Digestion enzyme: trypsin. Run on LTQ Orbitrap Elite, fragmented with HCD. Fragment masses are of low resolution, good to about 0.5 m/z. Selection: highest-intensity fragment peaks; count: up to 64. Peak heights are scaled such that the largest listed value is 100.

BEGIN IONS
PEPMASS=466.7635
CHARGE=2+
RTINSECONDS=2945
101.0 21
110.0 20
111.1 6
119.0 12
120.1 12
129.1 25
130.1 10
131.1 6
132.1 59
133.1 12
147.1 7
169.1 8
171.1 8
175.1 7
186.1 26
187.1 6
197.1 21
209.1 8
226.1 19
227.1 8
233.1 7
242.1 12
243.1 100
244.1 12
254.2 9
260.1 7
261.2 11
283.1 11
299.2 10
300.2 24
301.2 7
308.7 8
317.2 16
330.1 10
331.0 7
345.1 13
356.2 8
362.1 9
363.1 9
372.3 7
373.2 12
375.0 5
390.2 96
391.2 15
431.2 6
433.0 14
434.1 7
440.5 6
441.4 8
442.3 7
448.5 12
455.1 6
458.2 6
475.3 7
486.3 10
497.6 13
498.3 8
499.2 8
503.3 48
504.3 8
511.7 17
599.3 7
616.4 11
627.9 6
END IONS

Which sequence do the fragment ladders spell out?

Charge 2+ and m/z 466.7635 put the neutral mass of the precursor at 931.512 Da.

For the y series, read from the C-terminus and start from water plus a proton (19.018):
y1 132.1: +113.1 = L/I
y2 260.1: +128.0 = K/Q
y3 317.2: +57.1 = G
Taking the last y ion from MH+ leaves 615.3 = a gap that this step does not resolve

b series from the N-terminal end, starting value H+ (1.007):
b2 243.1: +242.1 = a gap (could be E + L/I, or K/Q + N, in either order)
b3 390.2: +147.1 = F
b4 503.3: +113.1 = L/I
b5 616.4: +113.1 = L/I
Last b -> MH+ - H2O (whole peptide): 298.1 = a gap that this step does not resolve

Together the steps give {242.1}FLLG(K/Q)L, with each open stretch written as its mass. L stands for leucine or isoleucine, which have the same mass.

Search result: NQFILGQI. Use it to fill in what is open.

NQ weighs 242.102, for the gap of 242.1.
Total: 931.513 Da calculated, 931.512 Da from the precursor.

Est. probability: 0.99
Marked peaks: 243.1 = b2+ | 390.2 = b3+ | 132.1 = y1+ | 503.3 = b4+ | 300.2 = y3-NH3+ | 226.1 = b2-NH3+ | 317.2 = y3+ | 391.2 = b3+ isotope | 120.1 = imm. F | 373.2 = b3-NH3+ | 616.4 = b5+ | 486.3 = b4-NH3+ | 299.2 = y3-H2O+ | 362.1 = a3+ | 504.3 = b4+ isotope | 475.3 = a4+ | 260.1 = y2+ | 372.3 = b3-H2O+ | 599.3 = b5-NH3+